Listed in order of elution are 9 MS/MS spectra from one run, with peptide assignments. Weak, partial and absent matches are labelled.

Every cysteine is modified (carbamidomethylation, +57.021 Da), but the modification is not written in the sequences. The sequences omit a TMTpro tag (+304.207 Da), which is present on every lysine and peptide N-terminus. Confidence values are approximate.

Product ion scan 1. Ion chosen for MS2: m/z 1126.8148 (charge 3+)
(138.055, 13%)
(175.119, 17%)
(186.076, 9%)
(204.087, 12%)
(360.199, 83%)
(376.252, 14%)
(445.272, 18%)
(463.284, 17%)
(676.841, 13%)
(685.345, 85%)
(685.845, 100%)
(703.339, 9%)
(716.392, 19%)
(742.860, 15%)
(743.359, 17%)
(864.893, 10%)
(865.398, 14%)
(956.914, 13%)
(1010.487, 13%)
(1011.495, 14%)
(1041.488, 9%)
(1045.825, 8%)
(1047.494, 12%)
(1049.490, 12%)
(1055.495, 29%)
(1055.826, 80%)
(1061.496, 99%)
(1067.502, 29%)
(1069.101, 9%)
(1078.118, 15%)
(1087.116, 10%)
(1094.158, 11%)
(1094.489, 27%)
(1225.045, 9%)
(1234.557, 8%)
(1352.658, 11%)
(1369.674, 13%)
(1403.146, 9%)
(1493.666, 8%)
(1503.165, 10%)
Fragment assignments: y1 (175.119), y3 (360.199), b1 (376.252), b2-H2O (445.272), b2 (463.284), y12++ (685.345), y12++ M+1 (685.845), y6 (703.339), b5-H3PO4 (716.392), y13++ (742.860), y13++ M+1 (743.359), y15++ (864.893), y15++ M+1 (865.398), y17-H3PO4++ (956.914), y12-NH3 (1352.658), y12 (1369.674)
Candidate: ASPSS(ph)PGRQDS(ph)DEDDGPQRVEEVDQGR isolated at M+1
Assignment confidence: moderate, 65%
Other contenders: ASPS(ph)SPGRQDS(ph)DEDDGPQRVEEVDQGR isolated at M+1 (very low, 20%); AS(ph)PSSPGRQDS(ph)DEDDGPQRVEEVDQGR isolated at M+1 (very low, 5%)
Positional isomers that this scan does not fully resolve.

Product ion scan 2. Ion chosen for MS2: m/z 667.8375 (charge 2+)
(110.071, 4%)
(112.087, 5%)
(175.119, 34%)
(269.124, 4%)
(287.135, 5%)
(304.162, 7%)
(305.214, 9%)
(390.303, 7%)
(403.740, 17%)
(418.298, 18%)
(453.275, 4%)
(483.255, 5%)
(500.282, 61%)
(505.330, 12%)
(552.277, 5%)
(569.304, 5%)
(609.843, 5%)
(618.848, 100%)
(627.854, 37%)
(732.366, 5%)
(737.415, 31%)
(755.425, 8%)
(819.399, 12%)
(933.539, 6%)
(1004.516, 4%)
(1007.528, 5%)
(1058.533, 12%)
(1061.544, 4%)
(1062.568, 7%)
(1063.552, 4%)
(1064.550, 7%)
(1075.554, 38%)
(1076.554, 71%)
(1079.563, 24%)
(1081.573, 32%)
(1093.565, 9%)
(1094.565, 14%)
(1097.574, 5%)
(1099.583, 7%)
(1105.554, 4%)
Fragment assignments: imm(R-NH3) (112.087), y1 (175.119), y2-NH3 (287.135), y2 (304.162), tag ion (305.214), a1 (390.303), b1 (418.298), y4-NH3 (483.255), y4 (500.282), b2 (505.330), y5-H3PO4 (569.304), precursor-H3PO4++ (618.848), y6-H3PO4 (732.366), b4-H3PO4 (737.415), y7-H3PO4 (819.399), b6-H3PO4 (933.539)
Candidate: LSYS(ph)PVER
Assignment confidence: very high, 99%
Modified residues: phosphorylation on S4
Intensity explained: 49%

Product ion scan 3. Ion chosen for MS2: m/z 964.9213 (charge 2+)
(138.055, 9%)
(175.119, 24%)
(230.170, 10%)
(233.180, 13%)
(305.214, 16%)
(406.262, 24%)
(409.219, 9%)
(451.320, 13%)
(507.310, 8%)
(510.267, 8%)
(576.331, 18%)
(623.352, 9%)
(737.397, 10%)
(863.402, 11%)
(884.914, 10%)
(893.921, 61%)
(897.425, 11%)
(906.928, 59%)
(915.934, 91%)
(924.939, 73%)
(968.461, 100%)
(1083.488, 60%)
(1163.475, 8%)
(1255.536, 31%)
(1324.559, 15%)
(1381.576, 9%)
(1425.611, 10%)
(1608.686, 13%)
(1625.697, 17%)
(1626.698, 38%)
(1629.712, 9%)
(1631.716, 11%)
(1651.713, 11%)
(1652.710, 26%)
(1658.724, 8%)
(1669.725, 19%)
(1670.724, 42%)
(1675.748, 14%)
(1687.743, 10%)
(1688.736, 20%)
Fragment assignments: y1 (175.119), tag ion (305.214), b1 (406.262), y3 (409.219), b2 (507.310), y4 (510.267), b3-H3PO4 (576.331), y5 (623.352), y6 (737.397), b6-H3PO4 (863.402), y7 (897.425), precursor-H3PO4++ (915.934), y8 (968.461), y9 (1083.488), y11 (1255.536), y12-H3PO4 (1324.559), y13-H3PO4 (1425.611)
Candidate: TTS(ph)GDDACNLTSFR
Assignment confidence: very high, 99%
Modified residues: phosphorylation on S3
Intensity explained: 47%

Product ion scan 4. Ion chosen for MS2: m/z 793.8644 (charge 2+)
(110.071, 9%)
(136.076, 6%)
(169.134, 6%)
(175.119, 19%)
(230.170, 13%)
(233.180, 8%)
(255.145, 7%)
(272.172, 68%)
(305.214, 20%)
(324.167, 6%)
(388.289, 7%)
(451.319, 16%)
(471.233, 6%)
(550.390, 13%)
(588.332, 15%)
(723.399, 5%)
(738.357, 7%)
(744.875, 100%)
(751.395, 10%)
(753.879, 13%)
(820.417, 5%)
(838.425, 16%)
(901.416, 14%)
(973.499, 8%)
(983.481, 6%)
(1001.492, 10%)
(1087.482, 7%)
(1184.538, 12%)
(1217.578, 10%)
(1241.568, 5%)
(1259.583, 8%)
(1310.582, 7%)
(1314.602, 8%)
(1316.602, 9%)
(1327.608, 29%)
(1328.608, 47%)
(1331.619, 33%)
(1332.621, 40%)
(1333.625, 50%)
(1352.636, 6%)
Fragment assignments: imm(Y) (136.076), y1 (175.119), y2-NH3 (255.145), y2 (272.172), tag ion (305.214), b3 (588.332), a4 (723.399), y6-H3PO4 (738.357), precursor-H3PO4++ (744.875), b4 (751.395), b5-H2O (820.417), b5 (838.425), y7-H3PO4 (901.416), a6 (973.499), b6-H2O (983.481), b6 (1001.492), y9-H3PO4 (1087.482), b8-H3PO4 (1217.578)
Candidate: PGEYSYFS(ph)PR
Assignment confidence: very high, 99%
Modified residues: phosphorylation on S8
Intensity explained: 49%

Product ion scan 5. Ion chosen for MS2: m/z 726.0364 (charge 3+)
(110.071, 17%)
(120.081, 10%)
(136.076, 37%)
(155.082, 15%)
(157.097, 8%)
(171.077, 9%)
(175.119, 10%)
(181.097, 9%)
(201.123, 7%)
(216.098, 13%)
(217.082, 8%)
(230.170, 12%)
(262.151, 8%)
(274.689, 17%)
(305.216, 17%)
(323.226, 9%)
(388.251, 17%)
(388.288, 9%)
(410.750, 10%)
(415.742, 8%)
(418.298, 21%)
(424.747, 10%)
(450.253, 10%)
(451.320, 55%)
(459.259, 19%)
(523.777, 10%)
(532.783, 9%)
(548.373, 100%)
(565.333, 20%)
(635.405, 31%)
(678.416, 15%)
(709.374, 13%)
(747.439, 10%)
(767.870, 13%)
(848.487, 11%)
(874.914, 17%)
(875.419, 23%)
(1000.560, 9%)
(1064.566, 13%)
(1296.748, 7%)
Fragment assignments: imm(Y) (136.076), int. SQ (216.098), int. SE (217.082), y2++ (274.689), tag ion (305.216), b1 (418.298), y1 (451.320), y2 (548.373), b2 (565.333), y3 (635.405), b3 (678.416), b4-H3PO4 (747.439), b5-H3PO4 (848.487), b7-H3PO4 (1064.566)
Candidate: LM(ox)LS(ph)TSEYSQSPK isolated at M+1
Assignment confidence: moderate, 75%
Other contenders: LM(ox)LST(ph)SEYSQSPK isolated at M+1 (very low, 20%)
Positional isomers that this scan does not fully resolve.

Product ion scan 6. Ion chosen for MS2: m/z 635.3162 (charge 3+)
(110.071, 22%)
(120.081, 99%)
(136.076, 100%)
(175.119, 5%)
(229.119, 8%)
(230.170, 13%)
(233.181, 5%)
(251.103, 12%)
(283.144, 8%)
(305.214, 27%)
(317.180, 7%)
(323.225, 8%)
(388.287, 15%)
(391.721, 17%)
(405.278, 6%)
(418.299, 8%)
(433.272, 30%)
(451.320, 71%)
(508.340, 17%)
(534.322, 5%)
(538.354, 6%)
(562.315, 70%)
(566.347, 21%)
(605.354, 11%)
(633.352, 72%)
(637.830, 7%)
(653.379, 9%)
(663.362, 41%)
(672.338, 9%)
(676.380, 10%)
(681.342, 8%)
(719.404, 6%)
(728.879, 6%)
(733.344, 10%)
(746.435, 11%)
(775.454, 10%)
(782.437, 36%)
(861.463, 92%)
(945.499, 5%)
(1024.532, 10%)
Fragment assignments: imm(F) (120.081), imm(Y) (136.076), int. LD (229.119), tag ion (305.214), y4-H3PO4++ (391.721), a1 (405.278), b1 (433.272), y1 (451.320), a2 (534.322), b2 (562.315), y2 (566.347), a3 (605.354), b3 (633.352), y3 (733.344), b4 (746.435), y4-H3PO4 (782.437), b5 (861.463), y5-H3PO4 (945.499), b6 (1024.532)
Candidate: QEALDYFS(ph)DK
Assignment confidence: very high, 99%
Modified residues: phosphorylation on S8
Intensity explained: 75%

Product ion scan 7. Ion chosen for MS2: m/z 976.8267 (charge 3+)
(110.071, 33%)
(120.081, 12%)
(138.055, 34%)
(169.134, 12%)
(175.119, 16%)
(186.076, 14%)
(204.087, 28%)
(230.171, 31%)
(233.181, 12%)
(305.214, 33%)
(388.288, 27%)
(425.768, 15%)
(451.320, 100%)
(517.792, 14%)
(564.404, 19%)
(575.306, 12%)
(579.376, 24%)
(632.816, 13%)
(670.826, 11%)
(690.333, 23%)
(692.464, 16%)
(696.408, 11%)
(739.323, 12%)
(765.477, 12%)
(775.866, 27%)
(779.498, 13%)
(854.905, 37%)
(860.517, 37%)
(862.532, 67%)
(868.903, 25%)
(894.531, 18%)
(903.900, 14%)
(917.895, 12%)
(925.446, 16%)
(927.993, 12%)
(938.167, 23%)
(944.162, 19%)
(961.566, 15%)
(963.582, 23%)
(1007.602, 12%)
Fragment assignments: imm(H) (110.071), imm(F) (120.081), tag ion (305.214), y1 (451.320), y2 (579.376), y3 (692.464), y4 (779.498), y5 (894.531), y6 (1007.602)
Candidate: RNESS(ph)SSVQNYFHLDSLQK isolated at M+1
Assignment confidence: very low, 25%
Other contenders: RNES(ph)SSSVQNYFHLDSLQK isolated at M+1 (very low, 20%); RNESSS(ph)SVQNYFHLDSLQK isolated at M+1 (very low, 20%); RNESSSS(ph)VQNYFHLDSLQK isolated at M+1 (very low, 20%); another sequence or form (very low, 15%)
Positional isomers that this scan does not fully resolve.

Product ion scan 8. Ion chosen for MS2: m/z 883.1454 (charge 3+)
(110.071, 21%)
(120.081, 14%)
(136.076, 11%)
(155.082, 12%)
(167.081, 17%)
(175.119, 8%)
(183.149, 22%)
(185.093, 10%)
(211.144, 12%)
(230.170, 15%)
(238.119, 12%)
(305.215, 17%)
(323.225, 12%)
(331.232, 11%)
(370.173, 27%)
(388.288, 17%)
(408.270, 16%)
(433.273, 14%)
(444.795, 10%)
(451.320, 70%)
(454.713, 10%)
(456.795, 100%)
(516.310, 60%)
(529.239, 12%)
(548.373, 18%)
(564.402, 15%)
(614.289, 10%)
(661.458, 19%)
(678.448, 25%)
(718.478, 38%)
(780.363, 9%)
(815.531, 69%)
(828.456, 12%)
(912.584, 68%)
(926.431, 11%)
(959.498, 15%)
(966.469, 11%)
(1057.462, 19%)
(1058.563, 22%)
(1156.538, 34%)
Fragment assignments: int. PG (155.082), int. PS-H2O (167.081), int. PL-CO (183.149), int. PS (185.093), int. PL (211.144), tag ion (305.215), y3++ (331.232), int. PSAN (370.173), y5++ (408.270), b1 (433.273), y1 (451.320), y6++ (456.795), b2-H3PO4 (516.310), y2 (564.402), b2 (614.289), y3 (661.458), y4 (718.478), b4-H2O (780.363), y5 (815.531), b5-H3PO4 (828.456), y6 (912.584), b5 (926.431), b6-H3PO4 (959.498), b6 (1057.462), b7-H3PO4 (1058.563), b7 (1156.538)
Candidate: QT(ph)PSQMVPLPSANPPGPLK
Assignment confidence: very high, 99%
Modified residues: phosphorylation on T2
Intensity explained: 79%

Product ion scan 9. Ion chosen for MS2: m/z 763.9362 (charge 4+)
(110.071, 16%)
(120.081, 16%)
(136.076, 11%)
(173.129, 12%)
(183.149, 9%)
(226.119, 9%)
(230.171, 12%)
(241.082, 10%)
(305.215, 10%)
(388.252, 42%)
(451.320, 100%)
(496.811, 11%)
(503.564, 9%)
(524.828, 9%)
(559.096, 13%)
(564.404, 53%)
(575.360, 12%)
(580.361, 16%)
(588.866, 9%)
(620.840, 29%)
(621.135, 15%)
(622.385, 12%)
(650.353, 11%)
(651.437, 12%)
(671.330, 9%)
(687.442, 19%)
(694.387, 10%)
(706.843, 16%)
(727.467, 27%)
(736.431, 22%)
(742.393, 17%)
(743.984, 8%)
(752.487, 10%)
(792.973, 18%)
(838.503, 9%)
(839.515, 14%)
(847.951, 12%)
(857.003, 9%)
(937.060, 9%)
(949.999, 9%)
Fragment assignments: tag ion (305.215), y1 (451.320), y2 (564.404), b5++ (622.385), y3 (651.437), b8-H3PO4++ (687.442), b8++ (736.431), b9-H3PO4++ (743.984), y4 (752.487), b9++ (792.973), y5 (839.515), b10++ (857.003), b12-H3PO4++ (937.060)
Candidate: KLS(ph)LLNGGLQEEELSTSLK isolated at M+1
Assignment confidence: very high, 99%
Modified residues: phosphorylation on S3
Intensity explained: 44%

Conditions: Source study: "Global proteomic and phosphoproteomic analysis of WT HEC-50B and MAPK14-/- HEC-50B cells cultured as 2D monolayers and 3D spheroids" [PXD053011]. The sample is from Homo sapiens. The sample: strain: HEC-50B; material: cells; time: 12 days culture; extract: phosphopeptides (Fe-NTA enrichment); mixed conditions: wild type and MAPK14 knockout, 2D monolayer and 3D spheroid; fraction: 1. Proteolysis: trypsin. Instrument: Orbitrap Exploris 480; fragmentation: HCD.